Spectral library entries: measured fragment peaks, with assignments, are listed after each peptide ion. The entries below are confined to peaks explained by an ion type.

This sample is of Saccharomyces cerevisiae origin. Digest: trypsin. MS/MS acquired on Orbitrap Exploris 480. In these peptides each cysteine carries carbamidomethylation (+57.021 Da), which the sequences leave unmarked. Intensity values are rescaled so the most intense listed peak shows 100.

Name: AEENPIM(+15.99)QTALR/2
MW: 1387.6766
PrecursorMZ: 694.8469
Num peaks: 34
102.055 17 immonium E
173.092 39 a2
175.120 18 y1
183.149 18 internal PI-CO
201.087 53 b2
211.145 7 internal PI
216.098 5 internal EN-CO
226.082 12 internal EN-H2O
241.081 5 internal EE-H2O
244.093 13 internal EN
259.091 7 internal EE
288.204 6 y2
312.121 3 b3-H2O
330.128 12 b3
358.182 7 internal PIM(+15.99)
359.238 10 y3
441.263 12 y8-CH4SO^2
444.174 8 b4
460.291 15 y4
473.263 71 y8^2
524.199 5 b5-NH3
530.285 9 y9^2
571.321 4 y5-NH3
588.348 25 y5
637.282 3 b6-NH3
671.383 31 y6-CH4SO
735.381 48 y6
784.473 15 y7-CH4SO
848.471 19 y7
881.521 100 y8-CH4SO
945.517 89 y8
995.566 22 y9-CH4SO
1059.566 18 y9
1188.616 9 y10
Estimated probability: 0.99

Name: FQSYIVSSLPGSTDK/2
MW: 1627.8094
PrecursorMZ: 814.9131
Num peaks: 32
101.071 3 immonium Q
120.081 48 immonium F
129.102 4 y1-H2O
136.076 5 immonium Y
147.115 3 y1
216.098 4 internal QS
223.108 4 internal SY-CO
248.141 3 a2
251.103 6 internal SY
259.108 12 b2-NH3
262.140 3 y2
276.134 38 b2
345.156 14 b3-H2O
363.164 14 b3
364.188 6 internal SYI
379.163 3 internal QSY
458.186 10 internal PGSTD
492.243 3 internal QSYI
498.233 5 a4
508.220 10 b4-H2O
526.229 5 b4
586.281 9 y6-H2O
604.293 100 y6
717.378 10 y7
804.403 12 y8
873.433 3 y9-H2O
891.442 41 y9
972.502 4 y10-H2O
990.510 52 y10
1103.595 22 y11
1266.652 10 b12
1353.692 28 y13
Estimated probability: 0.99